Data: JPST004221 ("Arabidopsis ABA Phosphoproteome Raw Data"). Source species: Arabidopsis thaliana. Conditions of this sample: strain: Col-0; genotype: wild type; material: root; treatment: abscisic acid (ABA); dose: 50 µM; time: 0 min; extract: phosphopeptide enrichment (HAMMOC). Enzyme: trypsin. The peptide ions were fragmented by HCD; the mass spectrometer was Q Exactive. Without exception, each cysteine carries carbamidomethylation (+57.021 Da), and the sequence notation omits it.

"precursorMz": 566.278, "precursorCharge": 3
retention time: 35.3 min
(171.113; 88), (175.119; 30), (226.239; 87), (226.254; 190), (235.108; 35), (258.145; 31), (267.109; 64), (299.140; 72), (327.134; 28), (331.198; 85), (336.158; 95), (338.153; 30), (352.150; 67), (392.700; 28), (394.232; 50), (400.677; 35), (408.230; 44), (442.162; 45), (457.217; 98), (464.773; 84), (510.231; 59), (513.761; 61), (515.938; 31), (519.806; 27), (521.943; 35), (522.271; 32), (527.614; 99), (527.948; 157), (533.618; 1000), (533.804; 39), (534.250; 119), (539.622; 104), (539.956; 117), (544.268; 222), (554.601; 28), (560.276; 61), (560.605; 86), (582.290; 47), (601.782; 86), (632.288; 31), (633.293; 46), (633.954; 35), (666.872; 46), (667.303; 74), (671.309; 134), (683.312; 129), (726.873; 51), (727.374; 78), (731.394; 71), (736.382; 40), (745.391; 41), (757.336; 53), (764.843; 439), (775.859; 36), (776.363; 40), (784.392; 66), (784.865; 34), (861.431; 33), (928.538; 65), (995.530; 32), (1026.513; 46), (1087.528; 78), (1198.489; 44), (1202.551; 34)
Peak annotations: 534.250: y5 | 671.309: y6 +H | 336.158: y6^2 | 784.392: y7 +L | 392.700: y7^2 | 267.109: b2 +HE | 352.150: b5^2 +S(ph)RL | 400.677: b6^2 +P | 457.217: b7^2 +L | 1026.513: b8 +L | 513.761: b8^2 | 582.290: b9^2 +H | 775.859: b13^2 | 258.145: y2-H2O | 666.872: y12-H3PO4^2 | 731.394: y13-H3PO4^2 | 408.230: b7-H3PO4^2 | 928.538: b8-H3PO4 | 464.773: b8-H3PO4^2 | 726.873: b13-H3PO4^2 | 533.618: parent-H3PO4^3 | 560.276: parent-H2O^3 | 560.605: parent-NH3^3 | 727.374: b13-H3PO4^2 M+1 | 776.363: b13^2 M+1
Rank 1: HES(ph)RLPLLHGSNEK, probability 99%
PTMs: phosphorylation on S3 | Calculated mass: 1695.8094 Da | Backbone bonds with an ion: 7 of 13 | Precursor neutral mass: 1695.812 Da | Order not fixed by the main ion series: H1-E2, S3-L5, G10-E13